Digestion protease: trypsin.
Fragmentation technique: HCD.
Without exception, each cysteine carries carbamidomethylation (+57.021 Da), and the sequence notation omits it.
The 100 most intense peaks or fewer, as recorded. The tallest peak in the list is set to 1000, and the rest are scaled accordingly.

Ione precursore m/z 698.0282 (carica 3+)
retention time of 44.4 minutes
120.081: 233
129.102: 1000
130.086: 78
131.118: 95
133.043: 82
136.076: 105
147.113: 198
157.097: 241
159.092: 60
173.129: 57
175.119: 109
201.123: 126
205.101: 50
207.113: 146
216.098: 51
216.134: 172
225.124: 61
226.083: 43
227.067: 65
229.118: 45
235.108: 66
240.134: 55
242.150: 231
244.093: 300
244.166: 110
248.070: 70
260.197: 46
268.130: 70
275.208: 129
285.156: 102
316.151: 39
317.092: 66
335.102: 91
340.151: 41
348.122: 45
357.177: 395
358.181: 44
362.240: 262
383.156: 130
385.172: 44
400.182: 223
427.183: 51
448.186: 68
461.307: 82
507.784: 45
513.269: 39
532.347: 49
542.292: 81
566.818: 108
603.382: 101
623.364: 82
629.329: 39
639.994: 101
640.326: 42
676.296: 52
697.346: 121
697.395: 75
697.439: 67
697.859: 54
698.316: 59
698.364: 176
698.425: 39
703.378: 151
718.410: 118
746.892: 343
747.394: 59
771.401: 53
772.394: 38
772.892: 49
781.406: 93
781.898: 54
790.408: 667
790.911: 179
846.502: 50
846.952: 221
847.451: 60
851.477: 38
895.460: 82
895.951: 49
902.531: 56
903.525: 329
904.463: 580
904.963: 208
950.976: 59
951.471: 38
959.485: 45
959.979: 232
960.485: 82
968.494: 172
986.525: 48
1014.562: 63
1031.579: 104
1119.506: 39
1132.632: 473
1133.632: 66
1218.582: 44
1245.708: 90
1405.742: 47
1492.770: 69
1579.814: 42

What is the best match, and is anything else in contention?
(+43.01)-LQDLSSCITQGKDAAVSKK, very high, 99%

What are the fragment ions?
m/z 147.113: y1
m/z 275.208: y2
m/z 362.240: y3
m/z 461.307: y4
m/z 532.347: y5
m/z 603.382: y6
m/z 718.410: y7
m/z 846.502: y8
m/z 903.525: y9
m/z 1031.579: y10
m/z 1132.632: y11
m/z 566.818: y11^2
m/z 1245.708: y12
m/z 623.364: y12^2
m/z 1405.742: y13
m/z 703.378: y13^2
m/z 1492.770: y14
m/z 746.892: y14^2
m/z 1579.814: y15
m/z 790.408: y15^2
m/z 846.952: y16^2
m/z 904.463: y17^2
m/z 968.494: y18^2
m/z 157.097: b1
m/z 285.156: b2
m/z 400.182: b3
m/z 513.269: b4
m/z 130.086: y1-NH3
m/z 1014.562: y10-NH3
m/z 507.784: y10-NH3^2
m/z 781.406: y15-H2O^2
m/z 895.460: y17-H2O^2
m/z 895.951: y17-NH3^2
m/z 959.485: y18-H2O^2
m/z 959.979: y18-NH3^2
m/z 268.130: b2-NH3
m/z 383.156: b3-NH3
m/z 129.102: a1
m/z 173.129: internal LS-CO
m/z 201.123: internal LS
m/z 216.098: internal QD-CO
m/z 216.134: internal SK
m/z 229.118: internal DL
m/z 242.150: internal AAV
m/z 244.093: internal QD
m/z 248.070: internal SC
m/z 316.151: internal DLS
m/z 317.092: internal SSC-H2O
m/z 335.102: internal SSC
m/z 357.177: internal QDL
m/z 448.186: internal LSSC
m/z 133.043: C(cam) immonium
m/z 358.181: internal QDL iso1
m/z 747.394: y14^2 iso1
m/z 790.911: y15^2 iso1
m/z 847.451: y16^2 iso1
m/z 904.963: y17^2 iso1
m/z 960.485: y18-NH3^2 iso1
m/z 1133.632: y11 iso1